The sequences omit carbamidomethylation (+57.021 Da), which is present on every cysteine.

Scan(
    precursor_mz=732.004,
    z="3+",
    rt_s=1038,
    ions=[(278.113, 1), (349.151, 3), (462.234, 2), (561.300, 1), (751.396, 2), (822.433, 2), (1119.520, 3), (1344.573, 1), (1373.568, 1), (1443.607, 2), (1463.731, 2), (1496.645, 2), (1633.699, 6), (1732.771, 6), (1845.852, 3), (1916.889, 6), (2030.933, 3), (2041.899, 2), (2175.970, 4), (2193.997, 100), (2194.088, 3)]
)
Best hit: YNAIVHFDDCHATGFLGEK
Conf.: 99%
Formula: C98H140N26O30S
Calculated mass: 2192.9949 Da
Cleavages seen: 9 of 18
Protein match: 2-amino-3-ketobutyrate coenzyme A ligase (kbl, B2ULD3)
Position in protein: 204-222
Residues the ladder does not order: F7-D9, C10-H11, T13-K19
Peak labels: b2+ = 278.113; b3+ = 349.151; b4+ = 462.234; b5+ = 561.300; y7+ = 751.396; y8+ = 822.433; y10+ = 1119.520; b12+ = 1443.607; y13+ = 1496.645; y14+ = 1633.699; y15+ = 1732.771; y16+ = 1845.852; y17+ = 1916.889; y18+ = 2030.933; parent+ = 2193.997

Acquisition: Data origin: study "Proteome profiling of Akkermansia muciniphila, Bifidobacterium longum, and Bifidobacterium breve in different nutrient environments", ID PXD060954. The material is from Akkermansia muciniphila ATCC BAA-835. Recorded for this sample: strain: ATCC BAA-835; treatment: monoculture; medium: BHI base medium; material: cell pellet; time: 24 h. Digestion enzyme: trypsin. The mass spectrometer was timsTOF Pro.